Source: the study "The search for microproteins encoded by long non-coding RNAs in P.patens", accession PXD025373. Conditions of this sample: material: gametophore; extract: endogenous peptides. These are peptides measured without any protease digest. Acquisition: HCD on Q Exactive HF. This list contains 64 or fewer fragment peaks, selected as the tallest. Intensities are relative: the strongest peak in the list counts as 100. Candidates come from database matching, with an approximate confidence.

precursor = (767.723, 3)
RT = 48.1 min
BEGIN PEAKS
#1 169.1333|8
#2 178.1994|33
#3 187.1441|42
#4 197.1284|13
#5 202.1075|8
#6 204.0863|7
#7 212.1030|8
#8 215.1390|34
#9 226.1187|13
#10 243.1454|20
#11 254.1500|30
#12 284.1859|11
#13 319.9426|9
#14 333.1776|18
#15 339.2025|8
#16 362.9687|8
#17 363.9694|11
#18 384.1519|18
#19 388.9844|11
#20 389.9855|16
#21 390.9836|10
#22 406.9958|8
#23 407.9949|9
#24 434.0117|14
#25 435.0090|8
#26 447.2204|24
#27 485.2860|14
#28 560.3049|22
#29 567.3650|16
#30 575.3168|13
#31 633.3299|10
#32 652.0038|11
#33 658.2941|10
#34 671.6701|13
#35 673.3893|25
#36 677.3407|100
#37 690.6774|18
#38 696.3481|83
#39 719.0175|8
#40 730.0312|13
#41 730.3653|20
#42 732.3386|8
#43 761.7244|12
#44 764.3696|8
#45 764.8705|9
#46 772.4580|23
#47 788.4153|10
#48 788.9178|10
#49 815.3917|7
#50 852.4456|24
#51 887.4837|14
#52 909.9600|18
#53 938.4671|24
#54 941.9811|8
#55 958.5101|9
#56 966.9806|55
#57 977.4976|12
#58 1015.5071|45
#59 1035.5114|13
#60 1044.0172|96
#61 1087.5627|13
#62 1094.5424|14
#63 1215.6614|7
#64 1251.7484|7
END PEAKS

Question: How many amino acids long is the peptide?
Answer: It contains 24 residues.

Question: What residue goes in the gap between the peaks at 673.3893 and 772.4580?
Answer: Between the peaks lies a gap of 99.0687, matching valine (V), for which the residue mass is 99.0684.

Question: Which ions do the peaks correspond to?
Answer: y3 +KAD = 333.1776; y4 +N = 447.2204; y5 +L = 560.3049; y6 +L = 673.3893; y7 +V = 772.4580; y8 +D = 887.4837; y10 +EA = 1087.5627; y11 +K = 1215.6614; y15^2 = 788.4153; y17^2 +GA = 852.4456; y18^2 +D = 909.9600; y19^2 +G = 938.4671; y20^2 +G = 966.9806; y21^2 +P = 1015.5071; y21^3 = 677.3407; y22^2 +G = 1044.0172; y22^3 = 696.3481; y23^2 +T = 1094.5424; y23^3 = 730.0312; b2 +LT = 215.1390; y22-17^2 = 1035.5114; b2-18 = 197.1284; b3-18 = 254.1500; a2 = 187.1441; precursor-18^3 = 761.7244; GPG internal = 212.1030; NK internal = 243.1454; PGGDG internal = 384.1519; y23^3 isotope = 730.3653; y15^2 isotope = 788.9178

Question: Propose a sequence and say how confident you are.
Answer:
* LTGPGGDGASTTAKEADVLLNKAD (99%)